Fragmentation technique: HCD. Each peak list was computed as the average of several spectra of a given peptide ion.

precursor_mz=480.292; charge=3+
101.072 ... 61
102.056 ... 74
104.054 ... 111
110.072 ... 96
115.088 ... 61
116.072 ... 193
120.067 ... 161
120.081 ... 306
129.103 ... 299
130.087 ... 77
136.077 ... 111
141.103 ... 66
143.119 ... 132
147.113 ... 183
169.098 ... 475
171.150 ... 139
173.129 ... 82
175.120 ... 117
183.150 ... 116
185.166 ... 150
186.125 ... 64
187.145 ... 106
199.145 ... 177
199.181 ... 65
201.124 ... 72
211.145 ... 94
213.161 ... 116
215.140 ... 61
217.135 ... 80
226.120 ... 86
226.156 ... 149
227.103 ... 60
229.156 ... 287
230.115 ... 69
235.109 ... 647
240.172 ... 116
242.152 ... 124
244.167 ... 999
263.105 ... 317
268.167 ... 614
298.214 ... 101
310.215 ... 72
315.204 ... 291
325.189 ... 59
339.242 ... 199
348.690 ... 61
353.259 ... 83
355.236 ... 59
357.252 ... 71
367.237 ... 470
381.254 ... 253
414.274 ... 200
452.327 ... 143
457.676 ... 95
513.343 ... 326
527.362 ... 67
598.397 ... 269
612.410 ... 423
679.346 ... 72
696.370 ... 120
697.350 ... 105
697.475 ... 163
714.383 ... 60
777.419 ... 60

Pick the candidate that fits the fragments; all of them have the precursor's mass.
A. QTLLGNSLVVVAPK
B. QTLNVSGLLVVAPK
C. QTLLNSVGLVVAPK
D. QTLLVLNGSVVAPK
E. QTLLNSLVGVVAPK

A, which is QTLLGNSLVVVAPK. Matching the b and y ions to the spectrum gives 8 for A, 6 for B, 6 for C, 6 for D and 6 for E.

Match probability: 0.99
Fragment matches: 101.07 = a1, 129.10 = y1-H2O, 130.09 = y1-NH3, 147.11 = y1, 226.16 = y2-H2O, 230.12 = b2, 244.17 = y2, 268.17 = int VAP, 298.21 = int VVV, 315.20 = y3, 325.19 = b3-H2O, 367.24 = int VVAP, 414.27 = y4, 513.34 = y5, 612.41 = y6, 696.37 = b7-H2O, 697.35 = b7-NH3, 714.38 = b7